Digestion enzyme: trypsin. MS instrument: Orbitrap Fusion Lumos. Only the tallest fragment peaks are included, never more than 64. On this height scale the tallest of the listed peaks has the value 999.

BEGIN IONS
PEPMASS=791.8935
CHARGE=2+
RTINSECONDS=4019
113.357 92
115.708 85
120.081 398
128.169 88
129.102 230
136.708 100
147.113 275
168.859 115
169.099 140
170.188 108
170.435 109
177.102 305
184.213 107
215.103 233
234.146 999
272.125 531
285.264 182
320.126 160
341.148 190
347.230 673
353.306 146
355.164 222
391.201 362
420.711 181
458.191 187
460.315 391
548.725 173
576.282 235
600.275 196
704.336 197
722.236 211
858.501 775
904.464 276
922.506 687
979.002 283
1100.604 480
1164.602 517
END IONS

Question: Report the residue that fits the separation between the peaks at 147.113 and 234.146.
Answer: The step is 87.033; serine (S) has residue mass 87.032 and matches it.

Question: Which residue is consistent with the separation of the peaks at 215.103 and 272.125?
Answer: Between the peaks lies a gap of 57.022, matching glycine (G), for which the residue mass is 57.021.

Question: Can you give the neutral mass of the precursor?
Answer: 1581.772 Da, which is the difference m/z − 1.00728 multiplied by 2.

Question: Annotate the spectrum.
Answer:
- y(1), 147.113
- y(2), 234.146
- y(3), 347.230
- y(4), 460.315
- y(10), 1164.602
- b(2), 215.103
- b(3), 272.125
- y(1)-H2O, 129.102
- y(8)-CH4SO, 858.501
- y(10)-CH4SO, 1100.604
- internal DGF, 320.126
- imm. F, 120.081

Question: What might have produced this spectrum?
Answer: VDGFNQSM(ox)DLLLSK
Certainty: 0.99
Close rivals: none close

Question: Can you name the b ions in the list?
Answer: b2 and b3.